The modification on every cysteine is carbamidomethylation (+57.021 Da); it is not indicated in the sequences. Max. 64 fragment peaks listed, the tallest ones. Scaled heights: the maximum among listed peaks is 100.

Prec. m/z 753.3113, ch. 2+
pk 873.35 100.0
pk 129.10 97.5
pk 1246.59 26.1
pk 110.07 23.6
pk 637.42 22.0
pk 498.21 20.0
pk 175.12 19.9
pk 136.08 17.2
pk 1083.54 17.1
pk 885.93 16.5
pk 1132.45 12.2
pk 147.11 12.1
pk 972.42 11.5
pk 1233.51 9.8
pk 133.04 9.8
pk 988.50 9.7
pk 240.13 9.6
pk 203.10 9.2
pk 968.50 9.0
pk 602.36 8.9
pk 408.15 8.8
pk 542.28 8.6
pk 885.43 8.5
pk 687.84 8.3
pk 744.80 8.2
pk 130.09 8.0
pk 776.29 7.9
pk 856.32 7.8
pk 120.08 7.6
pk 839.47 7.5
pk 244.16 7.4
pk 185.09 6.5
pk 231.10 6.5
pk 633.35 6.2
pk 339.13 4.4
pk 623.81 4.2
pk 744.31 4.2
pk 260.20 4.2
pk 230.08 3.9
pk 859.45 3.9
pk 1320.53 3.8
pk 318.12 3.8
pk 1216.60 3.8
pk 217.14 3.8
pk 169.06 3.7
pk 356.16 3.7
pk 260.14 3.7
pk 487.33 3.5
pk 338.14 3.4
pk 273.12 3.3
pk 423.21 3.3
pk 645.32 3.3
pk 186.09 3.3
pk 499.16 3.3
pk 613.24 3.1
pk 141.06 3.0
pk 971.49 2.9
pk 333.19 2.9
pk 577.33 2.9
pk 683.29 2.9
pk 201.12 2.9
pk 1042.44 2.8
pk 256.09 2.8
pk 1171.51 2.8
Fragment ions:
y1 175.12
y3 498.21
y4 613.24
y5 776.29
y6 873.35
y7 972.42
y8 1132.45
y9 1233.51
y10 1320.53
b2 186.09
b3 273.12
y2-NH3 318.12
y6-NH3 856.32
b2-NH3 169.06
b3-NH3 256.09
b4-H2O 356.16
parent-H2O^2 744.31
parent-NH3^2 744.80
imm C(cam) 133.04
imm Y 136.08
Rank 1: QGSTCVPYDYCR [almost certain]
Modified residues: only the fixed ones; Precursor error: +0.4 ppm; Intensity explained: 38%; Backbone bonds with an ion: 9 of 11; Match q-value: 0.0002; Protein: Neural-cadherin (MEDL_43753, A0A8S3TQ54); Stretches of unproven order: Q1-G2, Y10-C11

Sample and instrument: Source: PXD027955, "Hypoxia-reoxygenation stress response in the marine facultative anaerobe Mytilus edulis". Species sampled: Mytilus edulis. Sample conditions: material: digestive gland mitochondria; extract: phosphoprotein enrichment; treatment: hypoxia-reoxygenation (10 min anoxia, 15 min reoxygenation). Proteins were subjected to digestion with trypsin. Source instrument: Q Exactive.